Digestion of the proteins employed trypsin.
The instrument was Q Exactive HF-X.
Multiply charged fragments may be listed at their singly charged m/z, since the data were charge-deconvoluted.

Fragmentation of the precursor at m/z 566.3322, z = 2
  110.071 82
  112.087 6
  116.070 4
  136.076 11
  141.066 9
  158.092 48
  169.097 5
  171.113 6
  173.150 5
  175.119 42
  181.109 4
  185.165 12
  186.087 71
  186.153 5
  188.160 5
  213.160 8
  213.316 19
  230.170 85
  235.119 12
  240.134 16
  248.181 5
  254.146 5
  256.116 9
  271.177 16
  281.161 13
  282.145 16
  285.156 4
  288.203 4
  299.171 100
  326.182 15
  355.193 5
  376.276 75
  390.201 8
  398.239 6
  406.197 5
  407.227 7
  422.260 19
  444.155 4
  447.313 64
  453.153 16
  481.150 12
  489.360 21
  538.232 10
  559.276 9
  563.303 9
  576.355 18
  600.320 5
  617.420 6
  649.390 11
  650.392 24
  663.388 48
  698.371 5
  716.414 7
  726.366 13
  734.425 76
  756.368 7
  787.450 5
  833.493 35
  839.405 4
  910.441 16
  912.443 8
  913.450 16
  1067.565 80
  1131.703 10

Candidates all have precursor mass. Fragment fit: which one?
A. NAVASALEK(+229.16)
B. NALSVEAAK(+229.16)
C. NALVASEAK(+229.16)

Option: C; peptide: NALVASEAK(+229.16). How many b and y ions does each candidate match? 3 for A, 5 for B and 9 for C.

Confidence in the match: 0.99
What each peak is:
ion	m/z
a2	158.09
int VA	171.11
int LV-CO	185.17
b2	186.09
int LV	213.16
cleaved tag	230.17
a3	271.18
b3-H2O	281.16
b3-NH3	282.15
b3	299.17
y1	376.28
b4	398.24
y2	447.31
y3	576.36
y4	663.39
y5-H2O	716.41
y5	734.43
y6	833.49